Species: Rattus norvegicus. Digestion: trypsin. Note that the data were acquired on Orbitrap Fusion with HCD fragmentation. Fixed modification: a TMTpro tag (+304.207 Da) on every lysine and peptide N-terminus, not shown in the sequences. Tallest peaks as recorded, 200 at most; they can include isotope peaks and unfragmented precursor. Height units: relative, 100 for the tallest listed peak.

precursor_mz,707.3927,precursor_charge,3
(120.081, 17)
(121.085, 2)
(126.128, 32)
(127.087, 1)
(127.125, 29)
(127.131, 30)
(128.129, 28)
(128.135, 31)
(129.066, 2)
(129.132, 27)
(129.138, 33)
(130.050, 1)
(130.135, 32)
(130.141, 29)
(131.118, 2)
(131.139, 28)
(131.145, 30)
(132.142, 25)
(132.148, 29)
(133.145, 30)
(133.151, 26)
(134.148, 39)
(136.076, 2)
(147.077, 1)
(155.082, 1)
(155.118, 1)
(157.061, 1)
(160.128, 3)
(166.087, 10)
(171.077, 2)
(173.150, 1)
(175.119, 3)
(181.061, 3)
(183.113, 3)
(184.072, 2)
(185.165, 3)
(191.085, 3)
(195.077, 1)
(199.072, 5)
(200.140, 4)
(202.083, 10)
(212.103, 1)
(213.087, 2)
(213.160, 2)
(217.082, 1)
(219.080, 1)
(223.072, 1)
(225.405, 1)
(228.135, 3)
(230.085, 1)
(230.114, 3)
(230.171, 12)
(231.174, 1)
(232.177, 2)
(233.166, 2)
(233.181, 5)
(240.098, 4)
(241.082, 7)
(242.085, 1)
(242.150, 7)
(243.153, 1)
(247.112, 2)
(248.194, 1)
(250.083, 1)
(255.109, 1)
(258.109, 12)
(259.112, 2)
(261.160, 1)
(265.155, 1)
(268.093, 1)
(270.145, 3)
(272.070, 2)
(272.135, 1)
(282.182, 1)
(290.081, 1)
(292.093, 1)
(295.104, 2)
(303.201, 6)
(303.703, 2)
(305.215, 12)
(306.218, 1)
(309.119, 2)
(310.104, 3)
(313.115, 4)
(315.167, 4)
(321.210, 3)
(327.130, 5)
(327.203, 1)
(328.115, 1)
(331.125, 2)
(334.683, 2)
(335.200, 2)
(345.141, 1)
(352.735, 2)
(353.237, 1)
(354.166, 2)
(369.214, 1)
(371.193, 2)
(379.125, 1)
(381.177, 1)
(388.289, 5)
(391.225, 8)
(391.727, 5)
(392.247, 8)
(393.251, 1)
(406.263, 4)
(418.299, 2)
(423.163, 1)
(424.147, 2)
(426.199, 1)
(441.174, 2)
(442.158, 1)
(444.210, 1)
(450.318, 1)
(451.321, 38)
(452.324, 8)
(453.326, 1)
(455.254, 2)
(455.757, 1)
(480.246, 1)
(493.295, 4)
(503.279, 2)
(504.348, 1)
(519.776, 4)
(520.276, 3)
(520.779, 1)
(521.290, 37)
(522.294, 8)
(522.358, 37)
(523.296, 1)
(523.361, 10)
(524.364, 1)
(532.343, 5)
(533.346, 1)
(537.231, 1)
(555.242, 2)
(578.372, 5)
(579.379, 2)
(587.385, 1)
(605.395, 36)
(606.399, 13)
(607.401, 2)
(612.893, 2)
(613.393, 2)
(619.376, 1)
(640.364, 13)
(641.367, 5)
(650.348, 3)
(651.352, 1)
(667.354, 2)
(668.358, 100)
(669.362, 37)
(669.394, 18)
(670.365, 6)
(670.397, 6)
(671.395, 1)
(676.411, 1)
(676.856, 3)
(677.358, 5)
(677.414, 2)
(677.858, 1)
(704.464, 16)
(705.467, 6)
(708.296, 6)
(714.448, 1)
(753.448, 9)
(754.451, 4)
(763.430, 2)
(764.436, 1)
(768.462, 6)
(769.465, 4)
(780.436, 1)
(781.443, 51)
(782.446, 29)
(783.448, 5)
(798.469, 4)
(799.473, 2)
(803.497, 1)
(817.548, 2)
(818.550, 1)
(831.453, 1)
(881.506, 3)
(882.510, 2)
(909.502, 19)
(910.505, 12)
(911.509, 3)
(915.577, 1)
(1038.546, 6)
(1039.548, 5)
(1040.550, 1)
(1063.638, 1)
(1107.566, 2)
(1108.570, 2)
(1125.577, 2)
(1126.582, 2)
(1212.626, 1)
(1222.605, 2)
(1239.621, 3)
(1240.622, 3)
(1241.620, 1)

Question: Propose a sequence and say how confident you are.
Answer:
* SEFLQESNLVM(+15.99)AK - almost certain

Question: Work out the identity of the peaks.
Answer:
y1 451.321
y2 522.358
y3 669.394
y3 2+ 335.200
y4 768.462
b1 392.247
b2 521.290
b3 668.358
b4 781.443
b5 909.502
b6 1038.546
b7 1125.577
b8 1239.621
y2-H2O 504.348
y3-CH4SO 605.395
y3-CH4SO 2+ 303.201
y4-CH4SO 704.464
y5-CH4SO 817.548
b2-H2O 503.279
b3-H2O 650.348
b4-H2O 763.430
b7-H2O 1107.566
a2 493.295
a3 640.364
a4 753.448
a5 881.506
internal SN-H2O 184.072
internal LV-CO 185.165
internal M(+15.99)A-CO 191.085
internal ES-H2O 199.072
internal NL-CO 200.140
internal SN 202.083
internal LV 213.160
internal ES 217.082
internal M(+15.99)A 219.080
internal NL 228.135
internal QE-CO 230.114
internal FL-CO 233.166
internal QE-H2O 240.098
internal LQ 242.150
internal VM(+15.99) 247.112
internal QE 258.109
internal FL 261.160
internal ESN-H2O 313.115
internal SNL 315.167
internal QES-H2O 327.130
internal NLV 327.203
internal ESN 331.125
internal QES 345.141
internal LQE 371.193
internal ESNL 444.210
imm(F) 120.081
cleaved tag 305.215
reporter ion 126.128
reporter ion 127.125
reporter ion 127.131
reporter ion 128.129
reporter ion 128.135
reporter ion 129.132
reporter ion 129.138
reporter ion 130.135
reporter ion 130.141
reporter ion 131.139
reporter ion 131.145
reporter ion 132.142
reporter ion 132.148
reporter ion 133.145
reporter ion 133.151
reporter ion 134.148
imm(F) iso1 121.085
internal LQ iso1 243.153
internal QE iso1 259.112
y3-CH4SO 2+ iso1 303.703
cleaved tag iso1 306.218
b1 iso1 393.251
y1 iso1 452.324
y1 iso2 453.326
b2 iso1 522.294
b2 iso2 523.296
y2 iso1 523.361
y2 iso2 524.364
y3-CH4SO iso1 606.399
y3-CH4SO iso2 607.401
a3 iso1 641.367
b3-H2O iso1 651.352
b3 iso1 669.362
b3 iso2 670.365
y3 iso1 670.397
y3 iso2 671.395
y4-CH4SO iso1 705.467
a4 iso1 754.451
b4-H2O iso1 764.436
y4 iso1 769.465
b4 iso1 782.446
b4 iso2 783.448
y5-CH4SO iso1 818.550
a5 iso1 882.510
b5 iso1 910.505
b5 iso2 911.509
b6 iso1 1039.548
b6 iso2 1040.550
b7-H2O iso1 1108.570
b7 iso1 1126.582
b8 iso1 1240.622
b8 iso2 1241.620

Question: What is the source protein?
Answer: Tetratricopeptide repeat protein 7B (Ttc7b, A0A8I6A7F1), residues 93 to 105.

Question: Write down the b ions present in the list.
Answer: b1, b2, b3, b4, b5, b6, b7 and b8.